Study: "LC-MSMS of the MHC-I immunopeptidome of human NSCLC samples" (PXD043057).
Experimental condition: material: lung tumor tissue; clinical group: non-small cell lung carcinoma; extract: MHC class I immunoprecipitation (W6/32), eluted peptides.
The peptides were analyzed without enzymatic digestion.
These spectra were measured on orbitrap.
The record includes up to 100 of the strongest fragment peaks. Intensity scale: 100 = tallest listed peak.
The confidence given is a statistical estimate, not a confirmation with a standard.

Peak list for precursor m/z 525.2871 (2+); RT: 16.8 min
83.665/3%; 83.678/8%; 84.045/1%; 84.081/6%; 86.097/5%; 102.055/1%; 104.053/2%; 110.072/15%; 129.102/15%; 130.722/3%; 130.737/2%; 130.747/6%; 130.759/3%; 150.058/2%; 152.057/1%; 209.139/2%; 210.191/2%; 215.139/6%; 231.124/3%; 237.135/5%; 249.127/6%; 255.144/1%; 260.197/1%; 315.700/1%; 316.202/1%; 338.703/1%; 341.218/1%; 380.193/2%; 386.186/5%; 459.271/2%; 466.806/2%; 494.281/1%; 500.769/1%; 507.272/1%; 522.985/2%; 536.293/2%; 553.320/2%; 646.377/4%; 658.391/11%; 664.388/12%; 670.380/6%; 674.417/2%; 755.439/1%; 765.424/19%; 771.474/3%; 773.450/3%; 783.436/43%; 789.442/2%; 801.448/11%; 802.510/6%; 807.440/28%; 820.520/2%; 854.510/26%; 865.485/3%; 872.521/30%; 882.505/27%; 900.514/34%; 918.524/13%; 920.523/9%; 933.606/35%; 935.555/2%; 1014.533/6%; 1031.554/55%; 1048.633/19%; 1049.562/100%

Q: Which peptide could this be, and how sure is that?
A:
1. ELHRKHVM (0.99)

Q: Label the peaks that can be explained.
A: E-18 immonium at 84.045, K-17 immonium at 84.081, L/I immonium at 86.097, a1 at 102.055, M immonium at 104.053, H immonium at 110.072, y1 at 150.058, a2 at 215.139, y2 at 249.127, b3 at 380.193, y3 at 386.186, b4 at 536.293, b5-18 at 646.377, b5 at 664.388, y5 at 670.380, a6 at 773.450, b6-18 at 783.436, b6 at 801.448, y6 at 807.440, a7 at 872.521, b7-18 at 882.505, b7 at 900.514, y7 at 920.523, parent at 1049.562

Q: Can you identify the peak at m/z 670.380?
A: At m/z 670.380 the ion is y5, which denotes the last 5 residues (RKHVM), charge 1+.